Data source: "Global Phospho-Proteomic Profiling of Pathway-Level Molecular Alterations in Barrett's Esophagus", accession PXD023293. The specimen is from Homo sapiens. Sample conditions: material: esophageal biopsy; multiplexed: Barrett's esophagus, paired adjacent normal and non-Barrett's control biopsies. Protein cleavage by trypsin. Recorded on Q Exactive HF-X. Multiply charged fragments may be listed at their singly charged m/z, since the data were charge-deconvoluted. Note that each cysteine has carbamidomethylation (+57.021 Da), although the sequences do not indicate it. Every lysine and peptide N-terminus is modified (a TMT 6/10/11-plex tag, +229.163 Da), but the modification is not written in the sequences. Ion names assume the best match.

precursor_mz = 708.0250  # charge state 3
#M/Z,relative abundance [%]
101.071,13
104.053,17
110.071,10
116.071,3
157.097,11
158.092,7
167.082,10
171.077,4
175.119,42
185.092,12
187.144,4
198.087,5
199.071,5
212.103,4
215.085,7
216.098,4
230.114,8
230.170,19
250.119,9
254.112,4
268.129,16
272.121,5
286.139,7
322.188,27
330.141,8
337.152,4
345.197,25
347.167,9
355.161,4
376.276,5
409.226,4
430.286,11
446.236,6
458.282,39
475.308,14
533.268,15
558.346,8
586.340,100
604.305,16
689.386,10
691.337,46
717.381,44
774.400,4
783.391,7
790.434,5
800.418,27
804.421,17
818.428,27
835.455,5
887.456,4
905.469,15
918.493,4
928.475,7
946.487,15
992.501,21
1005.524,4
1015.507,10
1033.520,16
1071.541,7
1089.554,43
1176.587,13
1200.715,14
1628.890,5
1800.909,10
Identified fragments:
imm Q 101.071
imm M 104.053
internal VG 157.097
y1-NH3 158.092
internal SP-H2O 167.082
y1 175.119
internal SP 185.092
internal QS-H2O 198.087
internal TQ-H2O 212.103
internal QS 216.098
internal TQ 230.114
cleaved tag 230.170
internal PST-H2O 268.129
internal PST 286.139
y3-NH3 330.141
b1 345.197
y3 347.167
a2 430.286
y4 446.236
b2 458.282
y5 533.268
a3 558.346
b3 586.340
y6 604.305
a4 689.386
y7 691.337
b4 717.381
a5 790.434
b5-H2O 800.418
y8 804.421
b5 818.428
y9-H2O 887.456
y9 905.469
a6 918.493
b6-H2O 928.475
b6 946.487
y10 992.501
a7 1005.524
b7-H2O 1015.507
b7 1033.520
y11-H2O 1071.541
y11 1089.554
y12 1176.587
Call: DIQMTQSPSTLSASVGDR
Posterior probability: 99%
Next best: nothing close
Modifications: only the fixed ones
Molecular formula: C84[13C]4H149N24[15N]O33S
Calculated mass: 2121.0575 Da
Cleavages seen: 16 of 17
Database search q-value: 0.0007
Precursor neutral mass: 2121.053 Da
Residues whose order the peaks leave open: G16-D17